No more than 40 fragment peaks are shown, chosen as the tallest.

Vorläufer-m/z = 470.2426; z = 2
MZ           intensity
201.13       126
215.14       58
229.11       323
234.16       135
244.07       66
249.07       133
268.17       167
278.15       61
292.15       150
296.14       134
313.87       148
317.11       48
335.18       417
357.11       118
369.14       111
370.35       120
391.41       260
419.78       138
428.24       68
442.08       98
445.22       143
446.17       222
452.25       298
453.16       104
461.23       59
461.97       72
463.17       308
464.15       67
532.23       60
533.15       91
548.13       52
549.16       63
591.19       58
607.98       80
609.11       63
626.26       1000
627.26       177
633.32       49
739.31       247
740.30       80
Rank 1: EAIYQTSK
Confidence: 0.99
Modified residues: none; Elemental formula: C41H66N10O15; Explained intensity: 56%; Cleavages seen: 5 of 7; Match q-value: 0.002; Measured neutral mass: 938.471 Da; Stretches of unproven order: E1-A2, S7-K8
Identified fragments: y2 (234.16), y3 (335.18), y4 (463.17), y5 (626.26), y5²⁺ (313.87), y6 (739.31), y6²⁺ (370.35), b2 (201.13), y3-H2O (317.11), y4-H2O (445.22), y4-NH3 (446.17), b3-H2O (296.14), parent-H2O²⁺ (461.23), y4 iso1 (464.15), y5 iso1 (627.26), y6 iso1 (740.30)

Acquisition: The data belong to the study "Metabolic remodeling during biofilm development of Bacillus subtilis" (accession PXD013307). Origin (species): Bacillus subtilis subsp. subtilis NCIB 3610 = ATCC 6051 = DSM 10. Conditions of this sample: strain: NCIB 3610; material: pellicle biofilm cells; time: 28 h. The digest was prepared with trypsin. Precursors were fragmented using HCD. MS2 resolution: low (0.5 m/z tolerance).